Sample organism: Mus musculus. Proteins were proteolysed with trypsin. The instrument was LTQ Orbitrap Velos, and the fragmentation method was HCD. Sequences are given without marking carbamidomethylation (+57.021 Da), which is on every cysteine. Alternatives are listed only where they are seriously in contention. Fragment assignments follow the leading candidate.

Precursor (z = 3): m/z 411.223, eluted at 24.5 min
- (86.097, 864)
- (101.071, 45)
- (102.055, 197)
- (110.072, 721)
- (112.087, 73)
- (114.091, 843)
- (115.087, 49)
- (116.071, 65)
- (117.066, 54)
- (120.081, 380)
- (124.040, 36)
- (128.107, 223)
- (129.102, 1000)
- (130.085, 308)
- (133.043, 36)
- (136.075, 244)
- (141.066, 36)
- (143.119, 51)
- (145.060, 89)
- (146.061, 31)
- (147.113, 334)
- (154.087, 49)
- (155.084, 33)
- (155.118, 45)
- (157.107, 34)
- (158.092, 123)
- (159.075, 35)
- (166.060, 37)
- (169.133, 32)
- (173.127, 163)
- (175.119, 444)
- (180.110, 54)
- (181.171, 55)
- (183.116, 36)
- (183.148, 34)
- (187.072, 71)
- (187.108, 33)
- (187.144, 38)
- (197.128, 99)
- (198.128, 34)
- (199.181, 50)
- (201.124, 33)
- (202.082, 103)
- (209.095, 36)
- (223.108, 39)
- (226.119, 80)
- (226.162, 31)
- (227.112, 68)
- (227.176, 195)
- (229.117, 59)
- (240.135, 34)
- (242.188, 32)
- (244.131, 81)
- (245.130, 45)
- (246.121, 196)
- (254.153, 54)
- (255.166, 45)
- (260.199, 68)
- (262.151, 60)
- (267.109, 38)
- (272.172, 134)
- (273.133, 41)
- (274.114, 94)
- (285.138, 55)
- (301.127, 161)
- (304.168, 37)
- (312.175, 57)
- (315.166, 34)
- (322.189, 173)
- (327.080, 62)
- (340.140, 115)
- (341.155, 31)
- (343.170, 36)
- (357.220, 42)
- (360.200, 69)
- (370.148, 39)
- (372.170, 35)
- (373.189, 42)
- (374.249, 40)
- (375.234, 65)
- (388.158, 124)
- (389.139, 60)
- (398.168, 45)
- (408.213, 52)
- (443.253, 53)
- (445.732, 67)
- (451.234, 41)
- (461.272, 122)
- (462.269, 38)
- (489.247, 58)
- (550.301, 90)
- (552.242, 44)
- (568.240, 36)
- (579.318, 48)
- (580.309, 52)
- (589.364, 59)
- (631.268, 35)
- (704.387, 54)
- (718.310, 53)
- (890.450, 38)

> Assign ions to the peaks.
ion	m/z
y(1)	147.11
y(2)	260.20
y(4)	461.27
y(5)	589.36
y(6)	704.39
y(8)	890.45
y(8) 2+	445.73
y(9) 2+	489.25
b(2)	255.17
y(1)-H2O	129.10
y(1)-NH3	130.09
y(2)-H2O	242.19
y(4)-H2O	443.25
y(7)-H2O 2+	408.21
a(1)	114.09
a(2)	227.18
int. SNI	315.17
imm. L/I	86.10
imm. E	102.06

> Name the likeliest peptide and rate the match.
(ac)-VLSGEDKSNIK [99%]

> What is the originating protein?
Hemoglobin subunit alpha (Hba, P01942), residues 2 to 12; the same sequence is also encoded elsewhere (other genes: 7).

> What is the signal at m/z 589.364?
m/z 589.364: y(5), the last 5 residues (KSNIK), charge 1+.

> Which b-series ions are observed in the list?
b2.

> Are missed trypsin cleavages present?
Yes; the enzyme missed 1, after K7.